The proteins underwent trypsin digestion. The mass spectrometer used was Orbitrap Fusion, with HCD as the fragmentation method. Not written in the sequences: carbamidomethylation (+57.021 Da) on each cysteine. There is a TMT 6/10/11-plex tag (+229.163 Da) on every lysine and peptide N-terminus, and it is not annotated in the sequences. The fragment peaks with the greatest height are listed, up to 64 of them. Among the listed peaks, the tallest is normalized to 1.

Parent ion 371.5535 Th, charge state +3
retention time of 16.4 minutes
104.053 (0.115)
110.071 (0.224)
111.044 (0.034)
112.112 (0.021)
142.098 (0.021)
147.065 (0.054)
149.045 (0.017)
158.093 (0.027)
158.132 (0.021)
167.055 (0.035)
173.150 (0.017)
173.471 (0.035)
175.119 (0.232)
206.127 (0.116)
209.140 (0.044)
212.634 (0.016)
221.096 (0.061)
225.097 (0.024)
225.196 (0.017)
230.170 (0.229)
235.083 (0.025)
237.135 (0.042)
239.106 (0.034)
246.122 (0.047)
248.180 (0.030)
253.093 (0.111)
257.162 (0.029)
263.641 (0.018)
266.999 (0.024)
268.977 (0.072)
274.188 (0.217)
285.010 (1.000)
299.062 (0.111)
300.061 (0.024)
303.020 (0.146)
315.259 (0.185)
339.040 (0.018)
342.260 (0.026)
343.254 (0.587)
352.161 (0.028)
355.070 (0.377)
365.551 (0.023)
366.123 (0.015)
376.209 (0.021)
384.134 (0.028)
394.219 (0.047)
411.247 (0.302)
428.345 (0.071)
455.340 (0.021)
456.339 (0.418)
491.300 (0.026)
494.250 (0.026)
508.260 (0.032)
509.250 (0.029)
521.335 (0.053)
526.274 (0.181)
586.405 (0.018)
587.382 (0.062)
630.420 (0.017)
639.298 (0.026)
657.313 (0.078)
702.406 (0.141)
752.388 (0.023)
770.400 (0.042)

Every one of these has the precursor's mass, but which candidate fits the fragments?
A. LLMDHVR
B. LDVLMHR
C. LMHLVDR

Candidate A. Matched ions (b and y): 12 for A, 3 for B and 3 for C.

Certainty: 0.99
Assigned peaks:
343.254 b1
456.339 b2
411.247 y3
175.119 y1
230.170 tag ion
110.071 immonium H
274.188 y2
315.259 a1
526.274 y4
702.406 b4
206.127 y3^2
104.053 immonium M
253.093 internal DH
657.313 y5
428.345 a2
587.382 b3
394.219 y3-NH3
209.140 internal HV-CO
237.135 internal HV
770.400 y6
508.260 y4-H2O
257.162 y2-NH3
509.250 y4-NH3
384.134 internal MDH
352.161 internal DHV
158.093 y1-NH3
639.298 y5-H2O
225.097 internal DH-CO
365.551 prec-H2O^3
752.388 y6-H2O
263.641 y4^2